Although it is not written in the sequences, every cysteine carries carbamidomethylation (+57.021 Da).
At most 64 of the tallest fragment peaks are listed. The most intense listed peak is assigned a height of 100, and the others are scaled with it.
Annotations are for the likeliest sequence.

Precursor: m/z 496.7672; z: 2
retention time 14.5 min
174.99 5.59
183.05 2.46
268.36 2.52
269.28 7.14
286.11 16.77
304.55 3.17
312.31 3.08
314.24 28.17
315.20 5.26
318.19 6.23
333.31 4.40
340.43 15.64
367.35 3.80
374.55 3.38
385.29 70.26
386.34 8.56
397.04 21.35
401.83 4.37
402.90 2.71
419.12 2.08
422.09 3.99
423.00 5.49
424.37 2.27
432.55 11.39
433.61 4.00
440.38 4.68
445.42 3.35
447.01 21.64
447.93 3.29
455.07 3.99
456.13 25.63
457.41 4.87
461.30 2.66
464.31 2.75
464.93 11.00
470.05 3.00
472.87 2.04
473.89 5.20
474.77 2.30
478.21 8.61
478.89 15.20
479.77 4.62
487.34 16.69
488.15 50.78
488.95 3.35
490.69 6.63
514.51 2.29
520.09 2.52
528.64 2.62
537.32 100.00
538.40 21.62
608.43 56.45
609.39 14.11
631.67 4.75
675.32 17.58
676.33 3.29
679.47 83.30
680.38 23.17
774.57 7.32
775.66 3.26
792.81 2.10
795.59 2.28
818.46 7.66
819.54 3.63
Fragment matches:
312.31	y2
440.38	y3
537.32	y4
608.43	y5
679.47	y6
340.43	y6^2+
397.04	y7^2+
432.55	y8^2+
314.24	b3
385.29	b4
818.46	b8
183.05	b2-H2O
367.35	b4-H2O
286.11	a3
488.15	parent-H2O^2+
386.34	b4 isotope
538.40	y4 isotope
609.39	y5 isotope
680.38	y6 isotope
819.54	b8 isotope
First choice: (ac)-SAIAAPQHR
Assignment confidence: 99%
Modified residues: acetylation on the N-terminus | Formula: C42H69N15O13 | Precursor mass error: -0.1 ppm | Matched intensity: 68% | Backbone bonds with an ion: 8 of 8 | Precursor neutral mass: 991.520 Da | Order not fixed by the main ion series: none

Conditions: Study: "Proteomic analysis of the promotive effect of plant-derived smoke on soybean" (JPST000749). Sample details: organism: Glycine max (soybean). Cleavage enzyme: trypsin. The data come from LTQ Orbitrap. Expect fragment mass errors of up to 0.5 m/z.